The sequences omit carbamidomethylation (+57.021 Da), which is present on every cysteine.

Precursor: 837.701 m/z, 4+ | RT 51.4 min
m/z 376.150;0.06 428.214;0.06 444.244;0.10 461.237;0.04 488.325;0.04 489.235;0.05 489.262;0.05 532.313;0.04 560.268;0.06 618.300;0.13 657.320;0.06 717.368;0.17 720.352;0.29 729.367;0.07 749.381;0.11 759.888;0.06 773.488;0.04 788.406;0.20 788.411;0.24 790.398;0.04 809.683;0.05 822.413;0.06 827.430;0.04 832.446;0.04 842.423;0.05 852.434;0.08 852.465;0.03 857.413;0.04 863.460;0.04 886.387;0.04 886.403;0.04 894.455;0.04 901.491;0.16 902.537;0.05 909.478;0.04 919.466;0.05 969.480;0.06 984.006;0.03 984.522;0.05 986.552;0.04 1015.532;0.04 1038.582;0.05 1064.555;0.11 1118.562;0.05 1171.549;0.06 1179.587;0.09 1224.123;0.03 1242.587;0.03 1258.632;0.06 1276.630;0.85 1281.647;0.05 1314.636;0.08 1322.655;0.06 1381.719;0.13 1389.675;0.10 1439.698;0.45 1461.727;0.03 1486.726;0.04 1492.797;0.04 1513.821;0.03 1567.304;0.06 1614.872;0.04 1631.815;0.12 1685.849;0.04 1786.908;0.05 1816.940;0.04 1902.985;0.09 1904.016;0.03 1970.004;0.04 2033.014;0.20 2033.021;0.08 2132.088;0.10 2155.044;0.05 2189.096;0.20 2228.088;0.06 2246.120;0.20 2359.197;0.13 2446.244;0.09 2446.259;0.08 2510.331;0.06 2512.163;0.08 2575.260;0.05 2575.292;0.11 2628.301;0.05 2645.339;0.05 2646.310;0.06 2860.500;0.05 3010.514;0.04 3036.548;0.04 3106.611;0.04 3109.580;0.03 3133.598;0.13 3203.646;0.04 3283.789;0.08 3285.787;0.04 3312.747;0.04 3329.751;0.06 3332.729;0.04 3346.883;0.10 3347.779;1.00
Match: LKVFTLAESLGGVESLANHPALM(ox)THASIPAEK (99%)
Modifications: oxidation on M23
Formula: C149H243N39O46S
Calculated mass: 3346.7595 Da
Bonds covered: 16 of 31
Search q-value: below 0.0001
Measured neutral mass: 3346.775 Da
Residues whose order the peaks leave open: L1-K2, V3-F4, T5-L6, E14-S15, A17-N18, P20-T24, H25-I28, P29-K32
Matched peaks: 3347.779 is prec; 2033.014 is y19; 2246.120 is y22; 2189.096 is y21; 1381.719 is y13; 2359.197 is y23; 2575.292 is y25; 749.381 is y22 3+; 2132.088 is y20; 444.244 is y4; 2446.244 is y24; 852.434 is y16 2+; 1314.636 is y26-H2O 2+; 759.888 is y14 2+; 2646.310 is y26; 2228.088 is y22-H2O; 2628.301 is y26-H2O; 902.537 is b8; 2860.500 is y28; 461.237 is y13 3+; 1492.797 is b29-NH3 2+; 773.488 is b7; 3106.611 is y30; 488.325 is b4; 1816.940 is y17; 1685.849 is y16-H2O; 1513.821 is b15-H2O; 852.465 is y8

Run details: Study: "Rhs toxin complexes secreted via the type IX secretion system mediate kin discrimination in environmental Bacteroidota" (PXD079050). Source species: Chryseobacterium nematophagum. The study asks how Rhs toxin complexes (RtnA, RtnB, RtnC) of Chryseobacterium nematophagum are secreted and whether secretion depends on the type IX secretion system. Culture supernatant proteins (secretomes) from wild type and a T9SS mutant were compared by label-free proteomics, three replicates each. The sample: material: culture supernatant (secreted proteins); time: overnight culture; extract: TCA precipitation. Protease: trypsin. Instrument: timsTOF HT.